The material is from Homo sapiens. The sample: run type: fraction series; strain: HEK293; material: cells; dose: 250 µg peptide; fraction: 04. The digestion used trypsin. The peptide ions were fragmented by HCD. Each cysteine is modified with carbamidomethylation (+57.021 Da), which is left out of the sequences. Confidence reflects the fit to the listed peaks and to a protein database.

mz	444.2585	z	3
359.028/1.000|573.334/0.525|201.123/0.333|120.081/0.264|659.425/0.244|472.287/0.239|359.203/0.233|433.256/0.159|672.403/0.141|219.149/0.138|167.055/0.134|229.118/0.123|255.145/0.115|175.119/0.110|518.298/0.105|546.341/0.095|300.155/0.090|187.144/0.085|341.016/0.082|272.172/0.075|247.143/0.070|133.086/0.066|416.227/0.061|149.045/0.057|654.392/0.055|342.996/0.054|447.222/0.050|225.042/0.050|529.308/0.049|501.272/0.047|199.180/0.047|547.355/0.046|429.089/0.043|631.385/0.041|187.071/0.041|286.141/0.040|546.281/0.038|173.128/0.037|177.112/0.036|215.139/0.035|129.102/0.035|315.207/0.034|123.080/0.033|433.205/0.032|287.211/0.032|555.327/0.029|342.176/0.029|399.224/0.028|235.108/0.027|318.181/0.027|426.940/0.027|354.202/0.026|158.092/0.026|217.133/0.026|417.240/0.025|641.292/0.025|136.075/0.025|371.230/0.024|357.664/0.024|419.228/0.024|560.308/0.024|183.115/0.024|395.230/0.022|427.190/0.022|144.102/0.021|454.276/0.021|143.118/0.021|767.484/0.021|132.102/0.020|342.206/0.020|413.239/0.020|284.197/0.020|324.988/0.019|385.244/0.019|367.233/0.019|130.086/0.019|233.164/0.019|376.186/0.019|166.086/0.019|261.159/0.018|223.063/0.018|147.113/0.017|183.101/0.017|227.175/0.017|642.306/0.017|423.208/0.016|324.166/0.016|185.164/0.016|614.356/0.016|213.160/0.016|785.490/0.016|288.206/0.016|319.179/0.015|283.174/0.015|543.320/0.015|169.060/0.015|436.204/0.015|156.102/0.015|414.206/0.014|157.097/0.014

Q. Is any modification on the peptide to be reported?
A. The answer is no.

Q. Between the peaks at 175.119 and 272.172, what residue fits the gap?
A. The interval measures 97.053 and matches proline (P), residue mass 97.053.

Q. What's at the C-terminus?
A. The residue is arginine (R).

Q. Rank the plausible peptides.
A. FVEGLIVTLSPR, 0.99

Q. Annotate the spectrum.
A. 175.119: y1; 272.172: y2; 359.203: y3; 472.287: y4; 573.334: y5; 672.403: y6; 785.490: y7; 247.143: b2; 376.186: b3; 433.205: b4; 158.092: y1-NH3; 255.145: y2-NH3; 342.176: y3-NH3; 454.276: y4-H2O; 555.327: y5-H2O; 654.392: y6-H2O; 219.149: a2; 284.197: int GLI; 286.141: int VEG; 300.155: int EGL; 399.224: int VEGL; 413.239: int EGLI; 120.081: immonium F

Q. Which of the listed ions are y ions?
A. y1, y2, y3, y4, y5, y6 and y7.